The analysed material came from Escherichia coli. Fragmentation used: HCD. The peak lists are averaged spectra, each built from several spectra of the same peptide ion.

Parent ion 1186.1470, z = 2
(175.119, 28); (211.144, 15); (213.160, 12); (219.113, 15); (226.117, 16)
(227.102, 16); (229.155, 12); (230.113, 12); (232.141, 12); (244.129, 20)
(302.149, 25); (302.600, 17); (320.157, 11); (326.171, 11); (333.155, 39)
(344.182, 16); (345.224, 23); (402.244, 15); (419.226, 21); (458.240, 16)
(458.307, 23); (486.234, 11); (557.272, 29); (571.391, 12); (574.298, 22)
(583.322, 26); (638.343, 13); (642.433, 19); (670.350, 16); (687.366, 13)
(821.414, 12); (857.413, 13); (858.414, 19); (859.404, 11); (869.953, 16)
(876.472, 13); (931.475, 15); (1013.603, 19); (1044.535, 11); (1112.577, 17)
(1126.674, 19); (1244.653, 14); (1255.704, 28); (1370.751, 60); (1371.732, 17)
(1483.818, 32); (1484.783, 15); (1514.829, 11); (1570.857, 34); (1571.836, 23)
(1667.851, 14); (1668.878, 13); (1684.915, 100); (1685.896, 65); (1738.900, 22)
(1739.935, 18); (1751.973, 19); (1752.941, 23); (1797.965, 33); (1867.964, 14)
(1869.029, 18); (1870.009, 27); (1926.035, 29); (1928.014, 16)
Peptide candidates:
1) AFNLGAINSLDELEELAILAVR | very strong
Modifications: none
Molecular formula: C106H175N27O34
Stretches of unproven order: A1-F2, E14-L16, A20-V21
What each peak is: {"1684.915": "y15", "1685.896": "y15 M+1", "1370.751": "y12", "333.155": "b3", "1570.857": "y14", "1797.965": "y16", "1483.818": "y13", "557.272": "b6-17", "1926.035": "y18", "1255.704": "y11", "175.119": "y1", "1870.009": "y17 M+1", "1571.836": "y14 M+1", "458.307": "y4", "345.224": "y3", "574.298": "b6", "642.433": "y6", "1126.674": "y10", "1013.603": "y9", "1869.029": "y17", "1371.732": "y12 M+1", "670.350": "b7-17", "219.113": "b2", "1667.851": "y15-17", "687.366": "b7", "1668.878": "y15-17 M+1", "571.391": "y5", "486.234": "b5-17"}